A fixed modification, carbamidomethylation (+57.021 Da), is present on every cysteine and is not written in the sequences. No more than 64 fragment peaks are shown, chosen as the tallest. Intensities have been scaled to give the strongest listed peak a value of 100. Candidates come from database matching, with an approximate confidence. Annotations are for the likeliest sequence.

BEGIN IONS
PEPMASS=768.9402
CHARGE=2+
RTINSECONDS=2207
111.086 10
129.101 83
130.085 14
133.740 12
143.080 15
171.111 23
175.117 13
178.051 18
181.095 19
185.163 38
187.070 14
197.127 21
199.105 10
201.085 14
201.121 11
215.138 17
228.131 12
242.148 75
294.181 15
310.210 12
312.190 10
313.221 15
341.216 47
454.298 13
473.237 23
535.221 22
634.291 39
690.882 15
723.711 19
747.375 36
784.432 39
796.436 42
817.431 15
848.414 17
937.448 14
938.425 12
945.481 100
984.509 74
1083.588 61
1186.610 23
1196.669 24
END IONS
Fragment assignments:
| m/z | ion |
|---|---|
| 784.432 | y7+ |
| 984.509 | y9+ +AE |
| 1083.588 | y10+ +V |
| 1196.669 | y11+ +L |
| 242.148 | b3+ +AGI |
| 341.216 | b4+ +V |
| 454.298 | b5+ +L |
| 129.101 | y1-H2O+ |
| 130.085 | y1-NH3+ |
| 313.221 | a4+ |
Match: AGIVLVAEGNPNRVK
Probability correct: 90%
Modified residues: none
Elemental formula: C67H117N21O20
Monoisotopic mass: 1535.8784 Da
Precursor mass error: -8.1 ppm
Intensity explained: 40%
Cleavages seen: 5 of 14
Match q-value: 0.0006
From protein: Integral membrane protein (SCO2196, Q9S2P0)

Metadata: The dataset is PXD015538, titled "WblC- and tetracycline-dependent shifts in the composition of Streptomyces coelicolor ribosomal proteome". Organism of origin: Streptomyces coelicolor A3(2). Experimental condition: strain: A3(2); material: 70S ribosome fraction; genotype: wild type; treatment: untreated. The peptides result from digestion with trypsin. Acquisition details: instrument Q Exactive, fragmentation HCD.